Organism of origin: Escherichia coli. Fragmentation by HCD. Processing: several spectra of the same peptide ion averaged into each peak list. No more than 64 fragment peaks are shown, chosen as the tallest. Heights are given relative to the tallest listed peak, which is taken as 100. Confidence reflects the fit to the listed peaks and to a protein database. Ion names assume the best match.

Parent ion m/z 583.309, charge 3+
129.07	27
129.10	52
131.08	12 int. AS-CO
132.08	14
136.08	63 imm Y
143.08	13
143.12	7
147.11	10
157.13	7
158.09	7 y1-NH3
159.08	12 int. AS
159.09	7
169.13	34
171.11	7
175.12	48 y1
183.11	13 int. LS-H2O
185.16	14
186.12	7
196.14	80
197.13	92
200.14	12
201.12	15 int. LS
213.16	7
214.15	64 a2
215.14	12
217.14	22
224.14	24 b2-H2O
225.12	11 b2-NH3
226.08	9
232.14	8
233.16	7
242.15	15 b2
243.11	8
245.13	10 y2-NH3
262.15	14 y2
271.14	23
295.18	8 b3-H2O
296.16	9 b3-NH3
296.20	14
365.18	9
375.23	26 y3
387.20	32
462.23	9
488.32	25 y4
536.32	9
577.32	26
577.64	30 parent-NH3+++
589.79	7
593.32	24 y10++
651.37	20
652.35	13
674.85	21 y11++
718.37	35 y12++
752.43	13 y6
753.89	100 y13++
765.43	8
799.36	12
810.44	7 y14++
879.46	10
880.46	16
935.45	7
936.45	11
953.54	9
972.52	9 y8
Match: QIASYGRGYTYLLSR
Match confidence: 99%
Alternative assignments: none
Modifications: none
Calculated monoisotopic mass: 1746.9053 Da
Share of listed intensity explained: 47%
Protein match: Tryptophan synthase alpha chain (trpA, P0A877)
Protein's organism: Escherichia coli